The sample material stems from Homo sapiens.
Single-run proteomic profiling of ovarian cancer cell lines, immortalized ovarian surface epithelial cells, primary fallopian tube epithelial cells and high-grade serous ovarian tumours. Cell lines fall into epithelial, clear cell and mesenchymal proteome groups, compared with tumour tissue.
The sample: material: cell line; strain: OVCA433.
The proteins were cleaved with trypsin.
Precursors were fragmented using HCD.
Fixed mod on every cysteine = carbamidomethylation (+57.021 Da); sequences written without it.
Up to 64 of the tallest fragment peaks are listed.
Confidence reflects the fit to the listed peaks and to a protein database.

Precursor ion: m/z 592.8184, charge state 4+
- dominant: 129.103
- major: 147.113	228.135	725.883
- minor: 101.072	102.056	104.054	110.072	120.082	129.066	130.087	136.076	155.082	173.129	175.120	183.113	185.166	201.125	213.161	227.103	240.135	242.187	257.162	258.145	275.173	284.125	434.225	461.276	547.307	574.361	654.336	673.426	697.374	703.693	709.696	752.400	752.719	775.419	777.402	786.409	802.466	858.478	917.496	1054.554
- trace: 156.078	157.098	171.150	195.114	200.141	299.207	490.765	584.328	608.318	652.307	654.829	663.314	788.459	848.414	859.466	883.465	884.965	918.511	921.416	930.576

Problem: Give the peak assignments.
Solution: 147.113 = y1 +K; 275.173 = y2 +Q; 461.276 = y4 +SV; 574.361 = y5 +L; 673.426 = y6 +V; 802.466 = y7 +E; 930.576 = y8 +K; 777.402 = y13++; 884.965 = y15++ +SK; 709.696 = y18+++ +ETQ; 752.400 = y19+++ +K; 242.187 = b2 +LK; 654.336 = b11++; 848.414 = b14++ +MKE; 129.103 = y1-H2O; 130.087 = y1-NH3; 257.162 = y2-H2O; 258.145 = y2-NH3; 101.072 = imm. Q; 102.056 = imm. E; 104.054 = imm. M; 136.076 = imm. Y

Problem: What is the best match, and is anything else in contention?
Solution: LKETQSKYEEAMKEVLSVQK (99%)